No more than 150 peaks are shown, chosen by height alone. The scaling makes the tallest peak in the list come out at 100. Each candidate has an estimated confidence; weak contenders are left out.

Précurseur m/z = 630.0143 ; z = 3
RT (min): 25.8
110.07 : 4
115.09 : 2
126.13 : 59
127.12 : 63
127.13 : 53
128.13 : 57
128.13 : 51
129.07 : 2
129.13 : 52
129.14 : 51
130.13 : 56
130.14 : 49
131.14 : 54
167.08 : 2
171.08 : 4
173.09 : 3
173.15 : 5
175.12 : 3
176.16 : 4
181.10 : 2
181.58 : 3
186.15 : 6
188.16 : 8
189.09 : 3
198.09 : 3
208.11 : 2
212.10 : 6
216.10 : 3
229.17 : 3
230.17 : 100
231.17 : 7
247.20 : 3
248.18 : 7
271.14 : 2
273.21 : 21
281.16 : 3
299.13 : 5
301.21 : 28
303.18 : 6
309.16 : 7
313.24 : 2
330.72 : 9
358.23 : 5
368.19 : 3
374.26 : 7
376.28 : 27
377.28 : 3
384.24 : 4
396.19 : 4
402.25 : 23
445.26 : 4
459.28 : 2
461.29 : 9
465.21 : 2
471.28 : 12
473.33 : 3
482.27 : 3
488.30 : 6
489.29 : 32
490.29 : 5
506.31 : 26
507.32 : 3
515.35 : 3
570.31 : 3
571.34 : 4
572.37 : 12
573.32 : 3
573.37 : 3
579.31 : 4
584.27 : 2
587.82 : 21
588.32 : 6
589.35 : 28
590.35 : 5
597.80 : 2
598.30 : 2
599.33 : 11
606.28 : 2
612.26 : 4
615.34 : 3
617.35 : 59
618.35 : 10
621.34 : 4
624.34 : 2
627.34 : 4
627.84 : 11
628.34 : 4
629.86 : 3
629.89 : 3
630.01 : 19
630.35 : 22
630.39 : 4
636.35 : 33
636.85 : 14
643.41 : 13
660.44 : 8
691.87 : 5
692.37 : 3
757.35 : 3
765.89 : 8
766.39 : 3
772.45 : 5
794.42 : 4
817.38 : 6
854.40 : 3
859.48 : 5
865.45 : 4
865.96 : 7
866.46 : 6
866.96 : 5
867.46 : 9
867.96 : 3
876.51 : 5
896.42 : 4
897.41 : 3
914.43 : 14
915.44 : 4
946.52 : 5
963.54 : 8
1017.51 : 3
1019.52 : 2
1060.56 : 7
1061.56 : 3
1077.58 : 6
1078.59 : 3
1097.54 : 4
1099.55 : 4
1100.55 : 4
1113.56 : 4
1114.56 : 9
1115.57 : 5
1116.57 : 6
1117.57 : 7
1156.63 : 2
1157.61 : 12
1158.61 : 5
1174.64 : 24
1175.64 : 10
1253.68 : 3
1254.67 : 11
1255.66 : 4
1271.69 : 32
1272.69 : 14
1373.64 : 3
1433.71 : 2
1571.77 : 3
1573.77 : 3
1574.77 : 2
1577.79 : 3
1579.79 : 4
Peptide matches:
1. [TMT6plex]-ATSQPPNSSEAGRK[TMT6plex] | 0.99
Formula: C73[13C]8H136N22[15N]2O27
Precursor error: -0.3 ppm
Intensity explained: 81%
Residues whose order the peaks leave open: A11-R13
Annotation: 126.13 -> tag reporter, 127.12 -> tag reporter, 127.13 -> tag reporter, 128.13 -> tag reporter, 128.13 -> tag reporter, 129.07 -> AG internal, 129.13 -> tag reporter, 129.14 -> tag reporter, 130.13 -> tag reporter, 130.14 -> tag reporter, 131.14 -> tag reporter, 171.08 -> TS-H2O internal, 189.09 -> TS internal, 198.09 -> SQ-H2O internal, 212.10 -> PN internal, 216.10 -> SQ internal, 230.17 -> whole tag, 231.17 -> whole tag isotope, 273.21 -> a_1, 299.13 -> PNS internal, 301.21 -> b_1, 309.16 -> PPN internal, 330.72 -> y_4++, 374.26 -> a_2, 376.28 -> y_1, 377.28 -> y_1 isotope, 384.24 -> b_2-H2O, 396.19 -> PPNS internal, 402.25 -> b_2, 461.29 -> a_3, 471.28 -> b_3-H2O, 482.27 -> y_7++, 489.29 -> b_3, 490.29 -> b_3 isotope, 515.35 -> y_2-NH3, 572.37 -> y_3-NH3, 573.37 -> y_3-NH3 isotope, 579.31 -> y_9-NH3++, 587.82 -> y_9++, 588.32 -> y_9++ isotope, 589.35 -> a_4, 590.35 -> a_4 isotope, 599.33 -> b_4-H2O, 612.26 -> PPNSSE internal, 617.35 -> b_4, 618.35 -> b_4 isotope, 624.34 -> prec-NH3+++, 627.34 -> y_10-H2O++, 627.84 -> y_10-NH3++, 628.34 -> y_10-NH3++ isotope, 630.01 -> prec+++, 630.35 -> prec+++ isotope, 636.35 -> y_10++, 636.85 -> y_10++ isotope, 643.41 -> y_4-NH3, 660.44 -> y_4, 691.87 -> y_11-NH3++, 692.37 -> y_11-NH3++ isotope, 772.45 -> y_5-NH3, 794.42 -> y_13++, 859.48 -> y_6-NH3, 876.51 -> y_6, 946.52 -> y_7-NH3, 963.54 -> y_7, 1060.56 -> y_8-NH3, 1061.56 -> y_8-NH3 isotope, 1077.58 -> y_8, 1078.59 -> y_8 isotope, 1099.55 -> b_9, 1100.55 -> b_9 isotope, 1156.63 -> y_9-H2O, 1157.61 -> y_9-NH3, 1158.61 -> y_9-NH3 isotope, 1174.64 -> y_9, 1175.64 -> y_9 isotope, 1253.68 -> y_10-H2O, 1254.67 -> y_10-NH3, 1255.66 -> y_10-NH3 isotope, 1271.69 -> y_10, 1272.69 -> y_10 isotope

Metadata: Source organism: Mus musculus. The study asks how loss of the kinases NDR1 and NDR2 in neurons affects brain proteostasis, endocytosis and autophagy. Hippocampi from five neuron-specific Ndr1/2 double knockout mice and five control littermates at postnatal day 20 were TMT 10-plex labelled and analysed for total proteome and phosphoproteome. Only two runs are deposited: one high-pH fraction of the total proteome acquired with two fragmentation methods. The protease used was trypsin. How were the spectra acquired? On Orbitrap Eclipse, using HCD.